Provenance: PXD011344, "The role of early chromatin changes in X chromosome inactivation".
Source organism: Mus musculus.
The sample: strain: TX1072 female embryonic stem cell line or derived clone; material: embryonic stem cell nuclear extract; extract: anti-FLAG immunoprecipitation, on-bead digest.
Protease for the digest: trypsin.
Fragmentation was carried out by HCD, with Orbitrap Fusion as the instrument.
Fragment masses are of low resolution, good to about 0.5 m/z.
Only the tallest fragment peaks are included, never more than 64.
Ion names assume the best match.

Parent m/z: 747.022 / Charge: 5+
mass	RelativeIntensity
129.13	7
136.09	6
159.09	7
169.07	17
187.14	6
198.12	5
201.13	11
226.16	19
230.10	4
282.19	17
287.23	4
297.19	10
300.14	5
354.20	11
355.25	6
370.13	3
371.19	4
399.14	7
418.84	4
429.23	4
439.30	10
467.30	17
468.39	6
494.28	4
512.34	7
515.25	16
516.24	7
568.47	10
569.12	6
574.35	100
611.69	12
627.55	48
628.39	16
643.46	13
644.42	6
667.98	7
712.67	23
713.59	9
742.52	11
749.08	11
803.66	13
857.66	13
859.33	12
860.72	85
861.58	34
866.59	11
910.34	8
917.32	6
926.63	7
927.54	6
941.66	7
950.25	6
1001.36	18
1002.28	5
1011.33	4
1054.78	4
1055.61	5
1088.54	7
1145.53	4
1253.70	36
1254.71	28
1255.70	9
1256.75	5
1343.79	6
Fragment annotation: 515.25 y5, 643.46 y6, 742.52 y7, 926.63 y9, 1055.61 y10, 1253.70 y12, 627.55 y12++, 712.67 y14++, 860.72 y17++, 917.32 y18++, 611.69 y18+++, 201.13 b2, 300.14 b3, 429.23 b4, 1343.79 b13, 950.25 b19++, 282.19 b3-H2O, 512.34 b5-H2O, 1001.36 y20++ or y30+++, 516.24 y5 isotope, 644.42 y6 isotope, 1254.71 y12 isotope
Candidates, best first:
1. ISVETISSLRGSITQGTPALPQAGIPTEALVKGPVSR	90%
Formula: C163H280N46O53
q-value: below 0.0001
Protein's organism: Mus musculus
Precursor neutral mass: 3730.074 Da